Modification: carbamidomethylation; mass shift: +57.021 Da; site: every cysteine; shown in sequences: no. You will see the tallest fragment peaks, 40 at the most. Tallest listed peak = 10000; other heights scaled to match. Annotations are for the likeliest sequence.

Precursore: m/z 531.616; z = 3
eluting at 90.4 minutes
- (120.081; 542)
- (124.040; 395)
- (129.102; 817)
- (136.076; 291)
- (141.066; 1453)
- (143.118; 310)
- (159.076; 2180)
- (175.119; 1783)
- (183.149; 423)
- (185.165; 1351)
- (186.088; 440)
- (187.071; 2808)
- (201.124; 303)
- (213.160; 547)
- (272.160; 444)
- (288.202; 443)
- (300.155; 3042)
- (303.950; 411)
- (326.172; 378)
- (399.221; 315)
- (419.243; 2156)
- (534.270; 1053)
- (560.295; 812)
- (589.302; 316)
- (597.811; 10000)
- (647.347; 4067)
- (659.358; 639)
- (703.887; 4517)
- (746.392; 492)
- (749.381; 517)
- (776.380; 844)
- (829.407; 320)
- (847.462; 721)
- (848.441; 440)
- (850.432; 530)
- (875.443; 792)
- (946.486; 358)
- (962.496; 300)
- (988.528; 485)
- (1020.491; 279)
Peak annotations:
159.076,a2
175.119,y1
185.165,internal LV-CO
187.071,b2
201.124,internal TV
213.160,internal LV
272.160,a3
288.202,y2
300.155,b3
399.221,b4
419.243,y3
534.270,y4
589.302,y10-NH3 2+
597.811,y10 2+
647.347,y5
703.887,y12 2+
829.407,b8-H2O
847.462,y7
946.486,b9
Assignment: GELVPLDTVLDMLR with a sodium ion in place of a proton (+21.982 Da) (unlocalised)
Confidence: fairly confident
Source protein: Adenylate kinase isoenzyme 1 (Ak1, Q9R0Y5)
Residues: 64-77

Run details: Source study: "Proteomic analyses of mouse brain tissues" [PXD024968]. Origin (species): Mus musculus. Enzyme used for proteolysis: trypsin. Acquisition: HCD on Q Exactive HF.